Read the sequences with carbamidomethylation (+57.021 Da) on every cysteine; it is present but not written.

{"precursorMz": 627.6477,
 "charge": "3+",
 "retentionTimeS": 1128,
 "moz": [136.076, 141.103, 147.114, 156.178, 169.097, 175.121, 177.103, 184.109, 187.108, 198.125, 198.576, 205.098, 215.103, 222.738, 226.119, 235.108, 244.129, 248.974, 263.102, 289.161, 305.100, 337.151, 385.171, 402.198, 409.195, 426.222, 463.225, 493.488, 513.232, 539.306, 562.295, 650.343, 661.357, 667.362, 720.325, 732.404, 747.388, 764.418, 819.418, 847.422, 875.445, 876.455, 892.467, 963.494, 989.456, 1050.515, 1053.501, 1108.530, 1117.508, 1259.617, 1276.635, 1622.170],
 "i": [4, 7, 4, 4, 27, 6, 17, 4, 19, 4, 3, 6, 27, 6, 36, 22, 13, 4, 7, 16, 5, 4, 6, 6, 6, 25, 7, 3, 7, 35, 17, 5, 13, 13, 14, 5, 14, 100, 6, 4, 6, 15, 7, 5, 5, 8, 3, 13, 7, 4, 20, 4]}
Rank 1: VDFDKPASEQPQLHNR
Confidence: 99%
Modified residues: none | Monoisotopic mass: 1879.9177 Da | Backbone bonds with an ion: 10 of 15 | Source protein: Formamidase (SMACR_03522, A0A8S9A2L7) | Location: 12-27 | Organism: Sordaria macrospora | Residues whose order the peaks leave open: V1-D2, F3-K5, P6-A7, S8-E9
Explained peaks:
y6: 764.418
internal-QP: 226.119
y4: 539.306
internal-PA: 169.097
b2: 215.103
y3: 426.222
internal-DF-CO: 235.108
y11: 1276.635
a2: 187.108
y2: 289.161
y6-NH3: 747.388
internal-DK: 244.129
y5: 667.362
y9: 1108.530
b10: 1117.508
internal-PA-CO: 141.103
internal-DF: 263.102
y7: 892.467
internal-PASEQ: 513.232
y1: 175.121
y3-NH3^2: 205.098
internal-PASE: 385.171
y7-NH3: 875.445
y3-NH3: 409.195
y5-NH3: 650.343
b9: 989.456
y11-NH3: 1259.617
internal-QP-CO: 198.125

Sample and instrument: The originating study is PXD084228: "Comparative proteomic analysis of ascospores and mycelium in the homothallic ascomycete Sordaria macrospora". Sample from Sordaria macrospora. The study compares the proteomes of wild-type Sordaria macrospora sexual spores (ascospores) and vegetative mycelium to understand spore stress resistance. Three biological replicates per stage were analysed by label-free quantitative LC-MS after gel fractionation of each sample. Experimental condition: genotype: wild type; medium: SWG medium. Digestion enzyme: trypsin. The spectra come from Q Exactive HF, and fragmentation was by HCD.